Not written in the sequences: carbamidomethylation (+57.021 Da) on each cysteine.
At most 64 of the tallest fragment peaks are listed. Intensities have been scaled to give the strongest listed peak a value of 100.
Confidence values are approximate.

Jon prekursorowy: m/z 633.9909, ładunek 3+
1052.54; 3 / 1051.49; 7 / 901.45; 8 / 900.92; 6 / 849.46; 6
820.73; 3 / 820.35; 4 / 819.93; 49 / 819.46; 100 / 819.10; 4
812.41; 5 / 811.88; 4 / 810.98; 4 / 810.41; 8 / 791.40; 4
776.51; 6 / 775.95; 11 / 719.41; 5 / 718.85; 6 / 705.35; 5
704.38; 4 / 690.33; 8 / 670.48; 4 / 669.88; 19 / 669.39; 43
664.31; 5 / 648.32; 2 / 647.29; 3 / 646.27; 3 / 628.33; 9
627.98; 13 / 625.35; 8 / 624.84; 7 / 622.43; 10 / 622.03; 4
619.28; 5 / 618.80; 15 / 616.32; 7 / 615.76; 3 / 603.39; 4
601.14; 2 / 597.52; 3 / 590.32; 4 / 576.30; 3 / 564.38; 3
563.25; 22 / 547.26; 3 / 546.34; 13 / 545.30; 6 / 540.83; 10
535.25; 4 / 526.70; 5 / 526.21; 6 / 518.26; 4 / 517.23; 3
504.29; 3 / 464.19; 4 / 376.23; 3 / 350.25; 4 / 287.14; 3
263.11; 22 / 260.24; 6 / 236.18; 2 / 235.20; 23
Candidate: VYSNVTGKPYTSVDEIK
Reliability: firm
Calculated monoisotopic mass: 1898.9626 Da | Precursor mass error: -6.1 ppm | Explained intensity: 58% | Cleavages seen: 13 of 16 | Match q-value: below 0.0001 | Protein: Malonyl-CoA:ACP transacylase (MAT) domain-containing protein (AB1Y20_014142, A0AB34IFB6) | Location: 395-411 | Protein's organism: Prymnesium parvum | Precursor neutral mass: 1898.951 Da
Explained peaks: 235.20 is a2, 260.24 is y2, 263.11 is b2, 350.25 is b3, 464.19 is b4, 504.29 is y4, 526.21 is y9^2, 546.34 is b10-18^2 or b5-17, 563.25 is b5, 564.38 is b5 M+1, 590.32 is y10^2, 603.39 is y5, 618.80 is y11^2, 627.98 is p-18^3, 646.27 is b6-18, 664.31 is b6, 669.39 is y12^2, 690.33 is y6, 718.85 is y13^2, 775.95 is y14^2, 791.40 is y7, 819.46 is y15^2, 849.46 is b8, 900.92 is y16^2, 1051.49 is y9, 1052.54 is y9 M+1

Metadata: Species sampled: Prymnesium parvum. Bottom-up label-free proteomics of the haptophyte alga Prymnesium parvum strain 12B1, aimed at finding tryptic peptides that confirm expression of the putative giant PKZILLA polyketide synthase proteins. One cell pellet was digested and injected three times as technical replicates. Proteolysis was carried out with trypsin. The fragmentation method was CID, and the measurements were made on Orbitrap Fusion. Fragments were measured at unit resolution, so match them within 0.5 m/z.